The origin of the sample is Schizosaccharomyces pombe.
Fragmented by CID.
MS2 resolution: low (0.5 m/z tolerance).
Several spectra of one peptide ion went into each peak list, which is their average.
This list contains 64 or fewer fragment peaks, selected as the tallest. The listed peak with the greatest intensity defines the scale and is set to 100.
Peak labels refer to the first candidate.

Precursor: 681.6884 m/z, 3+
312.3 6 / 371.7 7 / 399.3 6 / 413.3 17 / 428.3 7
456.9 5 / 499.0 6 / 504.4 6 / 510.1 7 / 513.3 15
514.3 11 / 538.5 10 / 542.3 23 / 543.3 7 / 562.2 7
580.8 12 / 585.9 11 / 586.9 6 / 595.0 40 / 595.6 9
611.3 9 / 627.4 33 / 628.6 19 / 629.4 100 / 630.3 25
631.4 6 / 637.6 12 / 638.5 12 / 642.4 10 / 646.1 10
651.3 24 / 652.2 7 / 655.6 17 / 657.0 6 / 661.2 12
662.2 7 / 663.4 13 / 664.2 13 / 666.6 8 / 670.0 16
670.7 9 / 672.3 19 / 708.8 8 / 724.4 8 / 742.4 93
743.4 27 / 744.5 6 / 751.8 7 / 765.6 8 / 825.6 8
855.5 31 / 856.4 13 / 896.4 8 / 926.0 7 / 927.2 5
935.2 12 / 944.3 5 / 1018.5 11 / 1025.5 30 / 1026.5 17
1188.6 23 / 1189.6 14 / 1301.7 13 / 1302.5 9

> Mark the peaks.
- 312.3: y2
- 413.3: y3
- 542.3: y4
- 629.4: y5
- 742.4: y6
- 371.7: y6(2+)
- 855.5: y7
- 428.3: y7(2+)
- 1018.5: y8
- 708.8: y12(2+)
- 765.6: y13(2+)
- 627.4: b5
- 825.6: b7
- 896.4: b8
- 1025.5: b9
- 513.3: b9(2+)
- 1188.6: b10
- 595.0: b10(2+)
- 1301.7: b11
- 935.2: b16(2+)
- 611.3: y5-18
- 504.4: b9-18(2+)
- 585.9: b10-18(2+)
- 642.4: b11-18(2+)
- 926.0: b16-18(2+)
- 651.3: b11(2+) or y11-18(2+)
- 543.3: y4 iso1
- 630.3: y5 iso1
- 743.4: y6 iso1
- 856.4: y7 iso1
- 1026.5: b9 iso1
- 1189.6: b10 iso1
- 1302.5: b11 iso1

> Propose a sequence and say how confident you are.
LRDEIPTAEYLISETHR
Probability: 0.99

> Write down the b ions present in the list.
b5, b7, b8, b9, b10, b11 and b16.

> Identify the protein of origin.
Acetyl-CoA carboxylase (cut6, P78820), residues 1385 to 1401.